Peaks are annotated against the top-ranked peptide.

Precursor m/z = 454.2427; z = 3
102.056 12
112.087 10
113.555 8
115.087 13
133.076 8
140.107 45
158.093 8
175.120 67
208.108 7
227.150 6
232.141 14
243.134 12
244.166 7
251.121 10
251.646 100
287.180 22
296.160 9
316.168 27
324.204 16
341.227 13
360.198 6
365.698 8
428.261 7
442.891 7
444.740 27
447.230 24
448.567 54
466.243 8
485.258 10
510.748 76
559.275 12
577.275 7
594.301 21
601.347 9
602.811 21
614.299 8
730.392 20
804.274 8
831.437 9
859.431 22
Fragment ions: imm(E) (102.056) | imm(R-NH3) (112.087) | y1-NH3 (158.093) | y1 (175.120) | y2 (232.141) | y4-NH3++ (243.134) | y4++ (251.646) | y5++ (316.168) | b2-NH3 (324.204) | b2 (341.227) | b5++ (365.698) | prec-NH3+++ (448.567) | y4-NH3 (485.258) | y8++ (510.748) | b4 (601.347) | y5-NH3 (614.299) | b5 (730.392) | a6 (831.437) | b6 (859.431)
Peptide: K[+56.0262]RPYEENRGR
Conf.: 0.75
Alternative assignments: [+56.0262]-KRPYEENRGR, probability 0.15
Too few site-determining ions to place the modification firmly.
Protein's organism: Homo sapiens; Precursor neutral mass: 1359.706 Da

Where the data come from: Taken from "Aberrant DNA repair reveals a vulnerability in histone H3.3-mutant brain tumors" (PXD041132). Sample origin: Homo sapiens. The sample: strain: U2OS; material: cells (histone gel bands from total extract). Protease used: trypsin. Spectra from Q Exactive HF, fragmentation method HCD.